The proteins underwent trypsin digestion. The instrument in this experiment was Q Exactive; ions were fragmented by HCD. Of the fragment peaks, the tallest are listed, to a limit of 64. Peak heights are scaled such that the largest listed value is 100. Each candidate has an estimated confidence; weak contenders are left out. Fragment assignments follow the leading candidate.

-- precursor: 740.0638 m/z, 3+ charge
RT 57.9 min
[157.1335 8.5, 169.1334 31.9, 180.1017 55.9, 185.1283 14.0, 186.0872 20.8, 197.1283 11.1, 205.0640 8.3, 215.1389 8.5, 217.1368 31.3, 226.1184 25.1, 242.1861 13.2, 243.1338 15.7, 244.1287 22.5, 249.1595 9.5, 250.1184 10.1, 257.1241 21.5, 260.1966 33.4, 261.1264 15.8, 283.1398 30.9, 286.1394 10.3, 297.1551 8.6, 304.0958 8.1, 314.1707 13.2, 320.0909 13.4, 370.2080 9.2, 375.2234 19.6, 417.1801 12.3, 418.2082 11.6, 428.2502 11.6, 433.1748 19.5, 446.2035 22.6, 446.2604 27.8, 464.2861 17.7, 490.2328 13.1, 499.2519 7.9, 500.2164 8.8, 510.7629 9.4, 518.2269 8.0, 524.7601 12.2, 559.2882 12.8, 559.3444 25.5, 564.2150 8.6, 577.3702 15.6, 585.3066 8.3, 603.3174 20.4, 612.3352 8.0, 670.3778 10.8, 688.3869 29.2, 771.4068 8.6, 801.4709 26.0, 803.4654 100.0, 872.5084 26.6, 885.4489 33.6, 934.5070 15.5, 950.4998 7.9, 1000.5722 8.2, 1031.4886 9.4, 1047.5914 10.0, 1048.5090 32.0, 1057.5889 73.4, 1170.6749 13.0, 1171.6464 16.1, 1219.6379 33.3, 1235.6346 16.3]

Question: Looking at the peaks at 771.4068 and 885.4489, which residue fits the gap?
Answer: The gap amounts to 114.0421; the matching residue is asparagine (N) at residue mass 114.0429.

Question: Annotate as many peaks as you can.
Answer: y2 at 260.20; y3 at 375.22; y4 at 446.26; y5 at 559.34; y6 at 688.39; y7 at 801.47; y8 at 872.51; y9 at 1000.57; y10 at 1057.59; y11 at 1170.67; b2 at 242.19; b5 at 603.32; b7 at 771.41; b8 at 885.45; b9 at 1048.51; b9²⁺ at 524.76; y4-H2O at 428.25; y6-H2O at 670.38; b5-H2O at 585.31; b9-NH3 at 1031.49; GQA internal at 257.12; PAN internal at 283.14; AIE internal at 314.17; IGQA internal at 370.21; PANY internal at 446.20; KEMT internal at 490.23; PANYI internal at 559.29

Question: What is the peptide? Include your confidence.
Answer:
#1 LKEMTPANYIGQAIELADKL	99%
Likely interfering peptide: IM[+15.9949]GDLMPELGFLK (2+, m/z 740.38): b2 at 261.13; b4 at 433.17; y4 at 464.29; y5 at 577.37; y7 at 803.47; y8 at 934.51; y9 at 1047.59; y11 at 1219.64